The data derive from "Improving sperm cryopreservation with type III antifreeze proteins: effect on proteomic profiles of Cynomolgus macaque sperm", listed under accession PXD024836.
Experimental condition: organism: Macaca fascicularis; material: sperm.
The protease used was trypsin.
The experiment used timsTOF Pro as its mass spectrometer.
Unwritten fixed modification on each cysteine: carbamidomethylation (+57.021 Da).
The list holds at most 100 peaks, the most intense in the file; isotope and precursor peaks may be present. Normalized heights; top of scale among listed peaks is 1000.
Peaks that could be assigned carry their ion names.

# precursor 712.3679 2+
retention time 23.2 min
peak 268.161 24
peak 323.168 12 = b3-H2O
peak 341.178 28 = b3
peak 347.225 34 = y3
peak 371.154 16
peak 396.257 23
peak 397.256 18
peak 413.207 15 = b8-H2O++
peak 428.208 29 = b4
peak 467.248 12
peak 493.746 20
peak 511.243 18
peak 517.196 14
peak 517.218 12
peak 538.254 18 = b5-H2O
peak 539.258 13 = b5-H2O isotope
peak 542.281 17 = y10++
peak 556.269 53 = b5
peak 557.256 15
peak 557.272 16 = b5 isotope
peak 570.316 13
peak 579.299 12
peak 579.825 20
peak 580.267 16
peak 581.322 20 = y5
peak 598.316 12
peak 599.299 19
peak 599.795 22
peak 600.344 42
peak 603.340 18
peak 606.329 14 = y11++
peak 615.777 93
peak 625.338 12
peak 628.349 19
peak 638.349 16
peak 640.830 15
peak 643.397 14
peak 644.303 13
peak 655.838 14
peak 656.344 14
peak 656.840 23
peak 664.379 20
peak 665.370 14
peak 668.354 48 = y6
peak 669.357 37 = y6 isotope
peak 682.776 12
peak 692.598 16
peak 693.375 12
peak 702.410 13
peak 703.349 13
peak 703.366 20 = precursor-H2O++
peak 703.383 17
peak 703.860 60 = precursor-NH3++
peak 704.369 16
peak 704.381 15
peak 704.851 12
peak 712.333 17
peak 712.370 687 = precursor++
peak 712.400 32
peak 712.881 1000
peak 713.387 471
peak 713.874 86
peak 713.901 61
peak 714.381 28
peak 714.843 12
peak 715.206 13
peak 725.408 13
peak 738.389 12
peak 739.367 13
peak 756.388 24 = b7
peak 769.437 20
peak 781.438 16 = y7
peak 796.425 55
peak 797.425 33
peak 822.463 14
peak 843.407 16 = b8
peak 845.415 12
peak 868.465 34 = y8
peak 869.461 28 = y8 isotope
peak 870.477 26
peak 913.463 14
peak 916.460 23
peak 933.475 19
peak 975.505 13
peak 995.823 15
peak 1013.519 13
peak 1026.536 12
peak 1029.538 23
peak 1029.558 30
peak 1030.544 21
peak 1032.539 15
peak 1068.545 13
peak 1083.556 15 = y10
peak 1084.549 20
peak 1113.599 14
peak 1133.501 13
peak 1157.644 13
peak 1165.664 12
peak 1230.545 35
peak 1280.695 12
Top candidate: [-18.0106]-ETKSQSLSYASLK
Match confidence: 70%
Other possibilities: other 30%